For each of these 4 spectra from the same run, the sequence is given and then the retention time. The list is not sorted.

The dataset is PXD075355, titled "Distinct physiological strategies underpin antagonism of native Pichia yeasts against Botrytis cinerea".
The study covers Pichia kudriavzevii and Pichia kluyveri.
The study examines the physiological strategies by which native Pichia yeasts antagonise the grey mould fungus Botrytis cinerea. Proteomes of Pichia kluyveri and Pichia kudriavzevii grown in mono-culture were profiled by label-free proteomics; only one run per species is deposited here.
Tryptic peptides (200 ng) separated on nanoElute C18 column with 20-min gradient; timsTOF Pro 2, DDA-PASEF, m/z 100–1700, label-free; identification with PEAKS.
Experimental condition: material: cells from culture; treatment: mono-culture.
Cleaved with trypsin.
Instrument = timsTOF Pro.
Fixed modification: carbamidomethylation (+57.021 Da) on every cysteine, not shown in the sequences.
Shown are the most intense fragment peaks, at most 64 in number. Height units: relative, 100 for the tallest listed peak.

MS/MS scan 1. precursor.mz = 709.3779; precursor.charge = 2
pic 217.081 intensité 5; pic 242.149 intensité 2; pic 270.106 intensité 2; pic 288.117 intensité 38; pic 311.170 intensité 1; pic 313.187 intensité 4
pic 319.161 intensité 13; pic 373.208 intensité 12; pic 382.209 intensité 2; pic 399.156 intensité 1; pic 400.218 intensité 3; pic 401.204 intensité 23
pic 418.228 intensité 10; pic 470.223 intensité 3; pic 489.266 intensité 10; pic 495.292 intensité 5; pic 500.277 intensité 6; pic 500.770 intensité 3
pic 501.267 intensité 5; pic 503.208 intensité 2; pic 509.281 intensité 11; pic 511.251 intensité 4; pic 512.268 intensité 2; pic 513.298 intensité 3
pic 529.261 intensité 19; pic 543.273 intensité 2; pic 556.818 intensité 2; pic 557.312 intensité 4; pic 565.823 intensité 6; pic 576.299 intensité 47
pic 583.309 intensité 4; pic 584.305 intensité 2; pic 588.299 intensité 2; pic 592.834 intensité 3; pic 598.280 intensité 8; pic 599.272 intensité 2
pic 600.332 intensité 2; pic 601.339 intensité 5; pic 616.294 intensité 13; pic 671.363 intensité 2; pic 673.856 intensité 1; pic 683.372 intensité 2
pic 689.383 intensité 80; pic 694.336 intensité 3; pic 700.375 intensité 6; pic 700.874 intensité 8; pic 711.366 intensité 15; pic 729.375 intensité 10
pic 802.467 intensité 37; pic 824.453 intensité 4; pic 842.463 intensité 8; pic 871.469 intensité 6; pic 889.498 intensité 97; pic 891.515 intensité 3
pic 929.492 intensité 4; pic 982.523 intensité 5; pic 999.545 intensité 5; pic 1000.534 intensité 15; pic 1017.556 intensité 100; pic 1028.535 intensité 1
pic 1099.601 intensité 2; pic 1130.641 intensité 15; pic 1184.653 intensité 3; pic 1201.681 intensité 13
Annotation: b2 at 217.08 | internal IQ at 242.15 | b3-H2O at 270.11 | b3 at 288.12 | internal AIQ at 313.19 | y3 at 319.16 | a4 at 373.21 | y4-H2O at 400.22 | b4 at 401.20 | y4 at 418.23 | y5 at 489.27 | y10-H2O^2 at 500.28 | y10-NH3^2 at 500.77 | a5 at 501.27 | y10^2 at 509.28 | b5-H2O at 511.25 | b5 at 529.26 | y11-H2O^2 at 556.82 | y11-NH3^2 at 557.31 | y11^2 at 565.82 | y6 at 576.30 | a6 at 588.30 | y12-NH3^2 at 592.83 | b6-H2O at 598.28 | b6-NH3 at 599.27 | y12^2 at 601.34 | b6 at 616.29 | y7 at 689.38 | precursor-H2O^2 at 700.38 | precursor-NH3^2 at 700.87 | b7-H2O at 711.37 | b7 at 729.38 | y8 at 802.47 | b8-H2O at 824.45 | b8 at 842.46 | y9 at 889.50 | b9 at 929.49 | b10-H2O at 982.52 | y10-H2O at 999.55 | b10 at 1000.53 | y10 at 1017.56 | b11 at 1099.60 | y11 at 1130.64 | y12-NH3 at 1184.65 | y12 at 1201.68
Putative peptide: SEAIQSIISAVGDK
Estimated probability: 99%
Eluted at 22.8 min

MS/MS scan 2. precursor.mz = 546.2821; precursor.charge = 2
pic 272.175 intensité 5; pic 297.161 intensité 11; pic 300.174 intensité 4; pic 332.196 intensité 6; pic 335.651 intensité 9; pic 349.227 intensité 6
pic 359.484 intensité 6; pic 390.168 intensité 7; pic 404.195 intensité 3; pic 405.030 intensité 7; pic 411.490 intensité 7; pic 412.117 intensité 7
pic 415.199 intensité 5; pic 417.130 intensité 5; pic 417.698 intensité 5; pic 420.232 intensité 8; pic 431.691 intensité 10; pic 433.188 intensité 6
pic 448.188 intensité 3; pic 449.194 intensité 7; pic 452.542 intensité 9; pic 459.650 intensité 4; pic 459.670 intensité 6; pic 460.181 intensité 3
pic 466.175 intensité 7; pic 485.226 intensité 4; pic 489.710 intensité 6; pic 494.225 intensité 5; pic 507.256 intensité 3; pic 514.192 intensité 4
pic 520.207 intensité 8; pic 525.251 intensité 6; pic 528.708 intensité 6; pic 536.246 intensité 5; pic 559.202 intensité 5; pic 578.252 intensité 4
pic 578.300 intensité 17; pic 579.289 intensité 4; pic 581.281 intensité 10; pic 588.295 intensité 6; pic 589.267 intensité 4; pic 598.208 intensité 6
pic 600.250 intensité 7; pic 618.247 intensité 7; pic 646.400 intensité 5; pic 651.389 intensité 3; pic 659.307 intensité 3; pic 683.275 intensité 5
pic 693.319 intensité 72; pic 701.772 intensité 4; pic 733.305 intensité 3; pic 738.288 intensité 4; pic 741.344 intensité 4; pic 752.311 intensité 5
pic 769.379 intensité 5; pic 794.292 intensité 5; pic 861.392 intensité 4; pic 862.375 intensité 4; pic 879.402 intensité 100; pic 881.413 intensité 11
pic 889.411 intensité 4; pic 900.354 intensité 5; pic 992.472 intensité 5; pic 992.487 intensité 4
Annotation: internal LW-CO at 272.18 | internal LW at 300.17 | internal LWD at 415.20 | y3 at 420.23 | y7-NH3^2 at 431.69 | internal WDAS at 460.18 | y4 at 507.26 | y5 at 578.30 | y6 at 693.32 | y7-H2O at 861.39 | y7-NH3 at 862.38 | y7 at 879.40 | y8 at 992.49
Putative peptide: VLWDASWSK
Estimated probability: 99%
Eluted at 21.2 min

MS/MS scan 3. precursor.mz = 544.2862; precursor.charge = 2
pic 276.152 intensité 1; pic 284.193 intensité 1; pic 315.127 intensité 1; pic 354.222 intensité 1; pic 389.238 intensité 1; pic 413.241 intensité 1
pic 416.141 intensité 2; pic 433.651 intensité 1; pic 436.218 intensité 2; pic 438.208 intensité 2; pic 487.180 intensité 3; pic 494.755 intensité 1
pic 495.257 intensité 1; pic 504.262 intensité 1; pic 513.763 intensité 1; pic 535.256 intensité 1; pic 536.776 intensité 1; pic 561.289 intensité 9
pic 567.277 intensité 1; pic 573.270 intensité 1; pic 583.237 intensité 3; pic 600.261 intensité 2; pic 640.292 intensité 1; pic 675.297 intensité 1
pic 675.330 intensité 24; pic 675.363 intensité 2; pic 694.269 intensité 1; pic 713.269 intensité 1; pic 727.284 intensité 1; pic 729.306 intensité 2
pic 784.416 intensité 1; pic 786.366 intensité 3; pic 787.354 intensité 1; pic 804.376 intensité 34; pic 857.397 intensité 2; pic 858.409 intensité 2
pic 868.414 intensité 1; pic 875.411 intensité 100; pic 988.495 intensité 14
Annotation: y2 at 276.15 | b3 at 284.19 | internal AEN at 315.13 | y3 at 389.24 | b4 at 413.24 | internal ENGD at 416.14 | y8^2 at 438.21 | y9^2 at 494.76 | y9^2 M+1 at 495.26 | y4 at 504.26 | y5 at 561.29 | b6-NH3 at 567.28 | y6 at 675.33 | y7-H2O at 786.37 | y7-NH3 at 787.35 | y7 at 804.38 | y8-H2O at 857.40 | y8 at 875.41 | y9 at 988.50
Putative peptide: VLAENGDIEK
Estimated probability: 99%
Eluted at 11.4 min

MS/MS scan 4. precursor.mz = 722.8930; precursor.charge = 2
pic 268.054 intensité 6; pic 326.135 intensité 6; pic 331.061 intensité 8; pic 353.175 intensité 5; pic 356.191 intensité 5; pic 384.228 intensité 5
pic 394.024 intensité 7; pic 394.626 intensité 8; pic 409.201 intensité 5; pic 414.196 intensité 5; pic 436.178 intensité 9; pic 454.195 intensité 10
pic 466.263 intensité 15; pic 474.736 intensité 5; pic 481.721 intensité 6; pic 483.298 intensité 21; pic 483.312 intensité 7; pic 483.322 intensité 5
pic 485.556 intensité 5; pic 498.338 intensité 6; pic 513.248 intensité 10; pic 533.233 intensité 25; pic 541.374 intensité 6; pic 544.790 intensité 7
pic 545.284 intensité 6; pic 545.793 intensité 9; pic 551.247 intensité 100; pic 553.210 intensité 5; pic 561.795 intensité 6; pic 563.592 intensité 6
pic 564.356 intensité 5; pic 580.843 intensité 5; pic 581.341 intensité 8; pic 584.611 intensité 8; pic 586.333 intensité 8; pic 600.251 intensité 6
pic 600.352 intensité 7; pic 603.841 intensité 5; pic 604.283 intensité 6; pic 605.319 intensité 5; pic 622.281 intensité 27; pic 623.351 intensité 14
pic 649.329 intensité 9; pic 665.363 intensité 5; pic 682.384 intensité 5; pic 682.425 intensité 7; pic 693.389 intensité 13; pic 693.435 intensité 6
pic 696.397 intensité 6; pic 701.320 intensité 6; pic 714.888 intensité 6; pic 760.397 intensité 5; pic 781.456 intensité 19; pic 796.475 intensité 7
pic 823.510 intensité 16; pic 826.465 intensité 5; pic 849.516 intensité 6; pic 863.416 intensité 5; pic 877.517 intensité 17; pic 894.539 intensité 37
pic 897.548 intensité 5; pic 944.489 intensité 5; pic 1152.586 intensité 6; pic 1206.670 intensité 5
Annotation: b4 at 384.23 | y4-H2O at 436.18 | y4 at 454.20 | b5-NH3 at 466.26 | b5 at 483.30 | y5-H2O at 533.23 | y5 at 551.25 | b6-H2O at 564.36 | y6-H2O at 604.28 | y6 at 622.28 | b7-NH3 at 693.39 | b8 at 823.51 | y8 at 863.42 | b9-NH3 at 877.52 | b9 at 894.54 | y9-H2O at 944.49 | b12 at 1206.67
Putative peptide: VLGNVVQLAPNTGY
Estimated probability: 99%
Eluted at 23.0 min